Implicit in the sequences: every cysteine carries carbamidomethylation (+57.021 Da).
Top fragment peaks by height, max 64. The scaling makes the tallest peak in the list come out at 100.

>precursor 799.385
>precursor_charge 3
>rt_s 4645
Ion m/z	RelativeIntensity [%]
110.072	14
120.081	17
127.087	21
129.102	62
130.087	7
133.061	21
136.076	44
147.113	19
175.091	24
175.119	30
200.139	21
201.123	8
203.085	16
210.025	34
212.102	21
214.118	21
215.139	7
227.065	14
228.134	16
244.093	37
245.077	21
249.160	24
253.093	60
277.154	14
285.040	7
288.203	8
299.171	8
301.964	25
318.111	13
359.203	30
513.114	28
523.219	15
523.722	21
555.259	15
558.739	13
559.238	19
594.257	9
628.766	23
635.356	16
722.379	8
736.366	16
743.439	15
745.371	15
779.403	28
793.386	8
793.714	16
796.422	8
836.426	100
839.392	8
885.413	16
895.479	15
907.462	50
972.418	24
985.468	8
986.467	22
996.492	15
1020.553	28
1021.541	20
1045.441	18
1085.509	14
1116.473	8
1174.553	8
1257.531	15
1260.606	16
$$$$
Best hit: DHNNDSLQLVCGYHSLAIPSR 90%
Theoretical neutral mass: 2395.1339 Da; Cleavages seen: 5 of 20; Residues whose order the peaks leave open: D1-H2, N3-V10, C11-H14, S15-I18, P19-S20
Fragment assignments: 110.072: imm H, 136.076: imm Y, 175.119: y1, 228.134: y4-NH3^2, 253.093: b2, 359.203: y3, 743.439: y7, 793.386: precursor-H2O^3, 793.714: precursor-NH3^3, 1260.606: y11
Probable second peptide in the scan: KEEEEEEAAAASVIAGGSPYSIR (3+, m/z 798.39): 288.203: y2, 722.379: y6, 779.403: y7, 836.426: y8, 907.462: y9, 1116.473: b10

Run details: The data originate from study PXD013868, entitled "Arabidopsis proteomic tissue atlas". The sample is from Arabidopsis thaliana. Experimental condition: strain: Columbia-0; genotype: wild type. Protease used: trypsin. Note that the data were acquired on Q Exactive HF with HCD fragmentation.